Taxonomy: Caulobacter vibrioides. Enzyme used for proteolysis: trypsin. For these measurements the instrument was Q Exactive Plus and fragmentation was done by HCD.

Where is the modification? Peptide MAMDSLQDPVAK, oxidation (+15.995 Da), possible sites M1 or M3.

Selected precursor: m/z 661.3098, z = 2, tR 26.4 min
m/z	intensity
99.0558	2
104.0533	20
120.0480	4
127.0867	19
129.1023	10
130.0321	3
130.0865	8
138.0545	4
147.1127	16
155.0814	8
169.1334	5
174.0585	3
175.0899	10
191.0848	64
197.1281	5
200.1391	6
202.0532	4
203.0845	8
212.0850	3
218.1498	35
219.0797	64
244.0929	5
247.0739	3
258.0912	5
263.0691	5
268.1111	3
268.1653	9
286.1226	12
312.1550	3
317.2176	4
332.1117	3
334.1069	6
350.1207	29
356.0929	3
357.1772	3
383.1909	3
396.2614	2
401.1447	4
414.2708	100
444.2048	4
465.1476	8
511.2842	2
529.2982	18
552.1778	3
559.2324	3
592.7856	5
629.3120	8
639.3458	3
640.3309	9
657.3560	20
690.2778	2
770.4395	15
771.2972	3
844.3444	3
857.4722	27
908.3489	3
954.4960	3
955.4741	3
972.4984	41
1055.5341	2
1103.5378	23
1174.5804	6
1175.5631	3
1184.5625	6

The residue carrying it is M1: M[Oxidation]AMDSLQDPVAK. M1 accounts for b2+ at 219.0797, y10+ at 1103.5378 and y11+ at 1174.5804, which M3 cannot do.

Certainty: 0.99
Matched peaks: 147.11 is y1+ +K; 218.15 is y2+ +A; 317.22 is y3+ +V; 414.27 is y4+ +P; 529.30 is y5+ +D; 657.36 is y6+ +Q; 770.44 is y7+ +L; 857.47 is y8+ +S; 972.50 is y9+ +D; 1103.54 is y10+ +M; 1174.58 is y11+ +A; 219.08 is b2+ +M[Oxidation]A; 350.12 is b3+ +M; 465.15 is b4+ +D; 552.18 is b5+ +S; 908.35 is b8+ +LQD; 129.10 is y1-H2O+; 130.09 is y1-NH3+; 200.14 is y2-H2O+; 396.26 is y4-H2O+; 511.28 is y5-H2O+; 639.35 is y6-H2O+; 640.33 is y6-NH3+; 954.50 is y9-H2O+; 955.47 is y9-NH3+; 155.08 is b2-CH4SO+; 286.12 is b3-CH4SO+; 332.11 is b3-H2O+; 844.34 is b8-CH4SO+; 120.05 is a1+; 191.08 is a2+; 629.31 is precursor-CH4SO++; 169.13 is int. PV-CO; 175.09 is int. AM-CO; 197.13 is int. PV; 203.08 is int. AM; 244.09 is int. QD; 247.07 is int. MD; 268.17 is int. PVA; 312.16 is int. DPV; 334.11 is int. MDS; 357.18 is int. LQD; 383.19 is int. DPVA; 104.05 is M immonium